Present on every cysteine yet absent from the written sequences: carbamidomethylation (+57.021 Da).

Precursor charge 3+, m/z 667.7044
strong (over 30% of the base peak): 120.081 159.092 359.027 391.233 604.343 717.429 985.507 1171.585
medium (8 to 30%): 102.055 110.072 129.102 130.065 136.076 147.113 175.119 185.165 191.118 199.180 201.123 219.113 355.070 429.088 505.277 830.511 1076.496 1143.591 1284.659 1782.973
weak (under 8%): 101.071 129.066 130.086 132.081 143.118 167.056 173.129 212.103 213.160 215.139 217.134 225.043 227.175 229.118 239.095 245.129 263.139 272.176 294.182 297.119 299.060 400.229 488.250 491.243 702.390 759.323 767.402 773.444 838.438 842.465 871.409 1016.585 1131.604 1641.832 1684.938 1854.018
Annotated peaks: imm. F = 120.081, y1-H2O = 129.102, y1-NH3 = 130.086, y1 = 147.113, imm. W = 159.092, int. VL-CO = 185.165, a2 = 191.118, int. LI-CO = 199.180, int. NP = 212.103, int. VL = 213.160, int. PF-CO = 217.134, b2 = 219.113, int. LI = 227.175, int. PF = 245.129, y2 = 294.182, y3 = 391.233, b7^2 = 400.229, y4-NH3 = 488.250, y4 = 505.277, y5 = 604.343, b6 = 702.390, y6 = 717.429, y7 = 830.511, y14^2 = 842.465, b9 = 985.507, y8 = 1016.585, y9 = 1131.604, a10 = 1143.591, b10 = 1171.585, b11 = 1284.659, y15 = 1782.973, y16 = 1854.018
Top hit: FAVLRDPADWLIVNPFK (confident)
Modifications: none | Molecular formula: C97H145N23O23 | Calculated monoisotopic mass: 2000.0884 Da | Bond coverage: 14 of 16 | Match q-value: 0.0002 | Organism: Danio rerio | Order not shown by the fragments: L4-D6

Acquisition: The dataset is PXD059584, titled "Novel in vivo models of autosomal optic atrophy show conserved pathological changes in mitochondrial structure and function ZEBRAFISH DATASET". The sample under study is from Danio rerio. The sample: material: larval heads. The proteins were cleaved with trypsin. Note that the instrument was Q Exactive. The software merged each recognised isotope cluster into one peak at charge 1.